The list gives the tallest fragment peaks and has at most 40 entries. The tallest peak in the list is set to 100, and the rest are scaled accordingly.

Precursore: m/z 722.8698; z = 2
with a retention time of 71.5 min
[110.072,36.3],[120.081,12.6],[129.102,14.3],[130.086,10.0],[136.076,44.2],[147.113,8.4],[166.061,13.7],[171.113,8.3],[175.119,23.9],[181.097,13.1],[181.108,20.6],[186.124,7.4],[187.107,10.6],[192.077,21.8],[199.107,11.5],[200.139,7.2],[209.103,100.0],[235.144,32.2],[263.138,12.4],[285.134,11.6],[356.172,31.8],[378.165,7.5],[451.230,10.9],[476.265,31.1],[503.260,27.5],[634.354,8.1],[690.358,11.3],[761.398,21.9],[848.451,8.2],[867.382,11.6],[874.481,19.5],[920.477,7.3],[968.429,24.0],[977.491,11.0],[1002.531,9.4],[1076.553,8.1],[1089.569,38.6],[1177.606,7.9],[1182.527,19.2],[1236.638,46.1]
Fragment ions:
110.072: imm H
120.081: imm F
171.113: int. AV
175.119: y1
181.108: a2
209.103: b2
285.134: int. HF
356.172: b3
476.265: y4
690.358: y6
761.398: y7
874.481: y8
1002.531: y9
1089.569: y10
1236.638: y11
Candidate sequences: {"AHFSQLAVDAVMR": 0.99}
Mods: none; Chemical formula: C63H101N19O18S; Calculated monoisotopic mass: 1443.7293 Da; Explained intensity: 54%; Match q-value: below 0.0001; Organism: Dicentrarchus labrax; Order taken from the database: A1-H2, V8-D9, A10-M12

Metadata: Source organism: Dicentrarchus labrax. Recorded for this sample: material: liver; time: 85 days of feeding. The digest was prepared with trypsin. Acquisition instrument: Q Exactive.